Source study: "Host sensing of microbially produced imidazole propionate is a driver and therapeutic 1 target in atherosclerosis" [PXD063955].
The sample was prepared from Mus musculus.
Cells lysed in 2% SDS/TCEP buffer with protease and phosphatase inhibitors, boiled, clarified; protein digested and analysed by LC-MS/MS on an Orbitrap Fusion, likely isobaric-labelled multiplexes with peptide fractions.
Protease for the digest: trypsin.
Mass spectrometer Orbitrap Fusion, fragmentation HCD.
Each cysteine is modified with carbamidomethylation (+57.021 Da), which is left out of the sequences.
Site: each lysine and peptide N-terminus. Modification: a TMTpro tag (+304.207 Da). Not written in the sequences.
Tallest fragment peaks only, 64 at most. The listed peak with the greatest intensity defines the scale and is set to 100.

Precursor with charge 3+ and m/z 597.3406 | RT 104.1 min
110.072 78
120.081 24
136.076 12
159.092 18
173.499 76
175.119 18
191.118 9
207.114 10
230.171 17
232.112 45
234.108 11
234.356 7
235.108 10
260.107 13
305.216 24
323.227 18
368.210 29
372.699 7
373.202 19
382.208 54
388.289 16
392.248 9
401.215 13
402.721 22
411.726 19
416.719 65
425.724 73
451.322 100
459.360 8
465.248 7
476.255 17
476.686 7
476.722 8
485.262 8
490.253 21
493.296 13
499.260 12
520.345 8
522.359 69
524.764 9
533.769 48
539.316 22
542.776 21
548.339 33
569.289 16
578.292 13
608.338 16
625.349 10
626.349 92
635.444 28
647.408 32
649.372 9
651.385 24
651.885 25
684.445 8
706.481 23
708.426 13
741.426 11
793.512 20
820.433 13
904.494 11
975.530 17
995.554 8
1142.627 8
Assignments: 110.07 is immonium H | 120.08 is immonium F | 207.11 is internal FS-CO | 235.11 is internal FS | 305.22 is whole tag | 373.20 is b(4)-H2O++ | 382.21 is b(4)++ | 392.25 is b(1) | 416.72 is b(5)-H2O++ | 425.72 is b(5)++ | 451.32 is y(1) | 490.25 is b(6)-H2O++ | 499.26 is b(6)++ | 522.36 is y(2) | 533.77 is b(7)-H2O++ | 539.32 is b(2) | 542.78 is b(7)++ | 569.29 is b(8)-H2O++ | 578.29 is b(8)++ | 608.34 is b(3)-H2O | 626.35 is b(3) | 635.44 is y(3) | 706.48 is y(4) | 793.51 is y(5)
Leading candidate: SFSHSFSALAK
Reliability: almost certain
Competing matches: none close
PTMs: only the fixed ones
Chemical formula: C70[13C]14H130N16[15N]4O22
Calculated mass: 1789.0020 Da
Bond coverage: 10 of 10
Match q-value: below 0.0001
From protein: Nuclear cap-binding protein subunit 1 (Ncbp1, Q3UYV9)
Organism: Mus musculus
Precursor neutral mass: 1789.000 Da
Order not fixed by the main ion series: none